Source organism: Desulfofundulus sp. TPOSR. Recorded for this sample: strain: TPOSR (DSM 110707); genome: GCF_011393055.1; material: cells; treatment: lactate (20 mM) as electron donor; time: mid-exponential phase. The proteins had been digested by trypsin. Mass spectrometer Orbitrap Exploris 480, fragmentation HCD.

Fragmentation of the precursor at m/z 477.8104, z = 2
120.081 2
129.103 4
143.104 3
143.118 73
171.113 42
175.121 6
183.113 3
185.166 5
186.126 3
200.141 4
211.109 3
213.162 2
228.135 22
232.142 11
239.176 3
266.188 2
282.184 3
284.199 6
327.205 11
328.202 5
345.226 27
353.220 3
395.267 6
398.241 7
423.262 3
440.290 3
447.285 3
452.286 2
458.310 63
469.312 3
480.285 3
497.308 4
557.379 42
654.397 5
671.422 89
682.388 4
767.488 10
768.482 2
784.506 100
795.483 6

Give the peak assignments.
143.118 a2, 171.113 b2, 175.121 y1, 185.166 int. VL-CO, 200.141 int. LN-CO, 213.162 int. VL, 228.135 int. LN, 232.142 y2, 266.188 b3-H2O, 284.199 b3, 327.205 int. VLN, 328.202 y3-NH3, 345.226 y3, 398.241 b4, 440.290 int. LNVL, 458.310 y4, 469.312 a5, 480.285 b5-NH3, 497.308 b5, 557.379 y5, 654.397 y6-NH3, 671.422 y6, 767.488 y7-NH3, 784.506 y7

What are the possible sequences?
AVLNVLLGR (99%)